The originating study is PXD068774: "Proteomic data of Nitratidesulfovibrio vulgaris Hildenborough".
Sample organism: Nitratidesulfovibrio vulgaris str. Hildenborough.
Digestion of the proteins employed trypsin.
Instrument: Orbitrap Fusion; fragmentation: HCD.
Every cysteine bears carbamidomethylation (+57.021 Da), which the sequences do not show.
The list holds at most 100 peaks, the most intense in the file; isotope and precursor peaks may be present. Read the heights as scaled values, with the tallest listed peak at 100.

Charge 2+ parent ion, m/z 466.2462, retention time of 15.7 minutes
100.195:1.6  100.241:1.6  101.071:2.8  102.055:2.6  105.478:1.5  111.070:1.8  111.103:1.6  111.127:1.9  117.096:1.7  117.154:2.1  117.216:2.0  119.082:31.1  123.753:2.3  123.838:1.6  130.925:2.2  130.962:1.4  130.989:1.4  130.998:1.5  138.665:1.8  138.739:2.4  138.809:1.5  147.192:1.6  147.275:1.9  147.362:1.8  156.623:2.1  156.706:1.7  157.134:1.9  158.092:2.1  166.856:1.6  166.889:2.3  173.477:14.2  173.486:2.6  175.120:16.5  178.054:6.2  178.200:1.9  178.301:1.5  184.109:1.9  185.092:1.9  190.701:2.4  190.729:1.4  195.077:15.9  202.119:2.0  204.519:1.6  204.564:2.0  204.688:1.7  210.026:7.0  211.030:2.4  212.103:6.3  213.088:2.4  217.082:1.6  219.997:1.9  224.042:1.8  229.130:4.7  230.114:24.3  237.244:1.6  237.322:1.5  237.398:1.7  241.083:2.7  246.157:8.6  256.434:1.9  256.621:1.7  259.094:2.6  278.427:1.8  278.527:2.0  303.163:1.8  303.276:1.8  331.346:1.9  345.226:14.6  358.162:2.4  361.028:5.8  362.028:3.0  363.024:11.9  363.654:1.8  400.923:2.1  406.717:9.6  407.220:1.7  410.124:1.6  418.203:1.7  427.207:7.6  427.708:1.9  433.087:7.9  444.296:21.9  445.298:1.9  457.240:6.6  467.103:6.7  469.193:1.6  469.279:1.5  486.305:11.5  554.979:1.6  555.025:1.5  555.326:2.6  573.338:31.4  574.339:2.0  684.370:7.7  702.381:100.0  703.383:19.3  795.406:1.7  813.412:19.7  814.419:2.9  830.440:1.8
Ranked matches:
1) QTSEPLTR - toss-up, 40%
2) TQSEPLTR - long shot, 10%
3) QTESPLTR - long shot, 5%
Observed mass: 930.478 Da
Explained peaks, assuming the first:
101.071	a1
102.055	E immonium
158.092	y1-NH3
175.120	y1
202.119	a2
212.103	b2-H2O
213.088	b2-NH3
230.114	b2
457.240	p-H2O(2+)
469.279	y4-NH3
486.305	y4
684.370	y6-H2O
702.381	y6
703.383	y6 isotope